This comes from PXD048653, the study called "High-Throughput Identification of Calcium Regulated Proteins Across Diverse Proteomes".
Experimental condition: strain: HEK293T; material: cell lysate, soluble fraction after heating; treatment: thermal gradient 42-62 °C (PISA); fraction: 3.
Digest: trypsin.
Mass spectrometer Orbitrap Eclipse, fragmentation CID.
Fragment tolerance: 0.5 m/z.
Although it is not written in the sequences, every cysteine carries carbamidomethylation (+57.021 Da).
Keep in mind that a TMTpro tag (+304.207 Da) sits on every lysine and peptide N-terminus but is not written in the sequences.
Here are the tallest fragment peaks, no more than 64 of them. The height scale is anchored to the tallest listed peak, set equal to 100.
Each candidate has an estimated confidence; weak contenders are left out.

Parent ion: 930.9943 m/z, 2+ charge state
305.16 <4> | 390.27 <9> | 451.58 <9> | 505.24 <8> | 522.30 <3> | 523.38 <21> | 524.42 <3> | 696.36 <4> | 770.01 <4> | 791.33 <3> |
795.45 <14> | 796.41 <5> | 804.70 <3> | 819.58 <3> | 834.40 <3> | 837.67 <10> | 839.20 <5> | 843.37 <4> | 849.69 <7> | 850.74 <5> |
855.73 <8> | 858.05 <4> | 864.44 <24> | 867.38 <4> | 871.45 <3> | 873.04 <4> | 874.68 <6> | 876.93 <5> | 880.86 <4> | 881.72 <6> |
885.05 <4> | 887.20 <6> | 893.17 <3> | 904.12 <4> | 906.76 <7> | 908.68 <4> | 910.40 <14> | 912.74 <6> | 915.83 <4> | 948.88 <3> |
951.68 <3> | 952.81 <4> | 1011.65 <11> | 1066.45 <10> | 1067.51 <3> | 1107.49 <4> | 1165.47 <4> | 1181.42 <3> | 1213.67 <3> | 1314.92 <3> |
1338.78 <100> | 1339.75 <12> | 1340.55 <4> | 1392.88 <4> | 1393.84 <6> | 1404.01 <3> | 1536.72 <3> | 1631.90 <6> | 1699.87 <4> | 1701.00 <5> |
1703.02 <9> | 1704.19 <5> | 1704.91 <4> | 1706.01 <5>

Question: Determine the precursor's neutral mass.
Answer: The expression (m/z − 1.00728) × 2 evaluates to 1859.974 Da.

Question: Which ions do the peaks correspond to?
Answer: y(1) = 451.58, y(2) = 522.30, y(4) = 696.36, y(5) = 795.45, y(6) = 910.40, y(7) = 1011.65, y(10) = 1338.78, b(1) = 523.38, b(5) = 951.68, b(6) = 1066.45, b(7) = 1165.47, y(2)-NH3 = 505.24, b(10)-H2O = 1392.88, b(1) 13C = 524.42, y(5) 13C = 796.41, b(6) 13C = 1067.51

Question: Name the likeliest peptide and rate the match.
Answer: W(diox)PTETDVSSAK
Match confidence: 90%
Close rivals: none found